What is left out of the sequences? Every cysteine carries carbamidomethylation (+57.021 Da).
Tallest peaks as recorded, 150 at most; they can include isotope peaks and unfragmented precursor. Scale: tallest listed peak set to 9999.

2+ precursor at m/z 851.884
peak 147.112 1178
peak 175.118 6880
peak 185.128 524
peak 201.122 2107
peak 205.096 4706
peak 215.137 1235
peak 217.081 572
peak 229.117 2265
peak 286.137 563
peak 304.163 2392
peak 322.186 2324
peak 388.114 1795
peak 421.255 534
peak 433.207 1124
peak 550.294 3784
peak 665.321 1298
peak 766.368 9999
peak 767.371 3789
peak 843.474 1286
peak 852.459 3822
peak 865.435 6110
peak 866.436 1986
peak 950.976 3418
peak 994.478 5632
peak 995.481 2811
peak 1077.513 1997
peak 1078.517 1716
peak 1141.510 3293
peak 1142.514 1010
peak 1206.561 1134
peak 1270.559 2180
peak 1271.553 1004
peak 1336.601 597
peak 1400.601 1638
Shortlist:
1) FGVEEM[Oxidation]EVTDEVFR: very strong
PTMs: oxidation on M6
Chemical formula: C74H111N17O27S
Matched intensity: 82%
Residues the ladder does not order: F1-G2
Ion assignments: 766.368 -> y6; 175.118 -> y1; 865.435 -> y7; 994.478 -> y8; 205.096 -> b2; 767.371 -> y6 isotope; 550.294 -> y4; 1141.510 -> y9; 995.481 -> y8 isotope; 304.163 -> b3; 322.186 -> y2; 229.117 -> internal-VE; 1270.559 -> y10; 201.122 -> internal-VT; 1077.513 -> y9-CH4SO; 866.436 -> y7 isotope; 1078.517 -> y9-CH4SO isotope; 665.321 -> y5; 1206.561 -> y10-CH4SO; 433.207 -> b4; 1142.514 -> y9 isotope; 1271.553 -> y10 isotope; 217.081 -> internal-TD; 286.137 -> internal-GVE; 421.255 -> y3

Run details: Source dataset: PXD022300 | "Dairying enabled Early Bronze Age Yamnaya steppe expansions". enzyme=trypsin. The instrument was Q Exactive HF.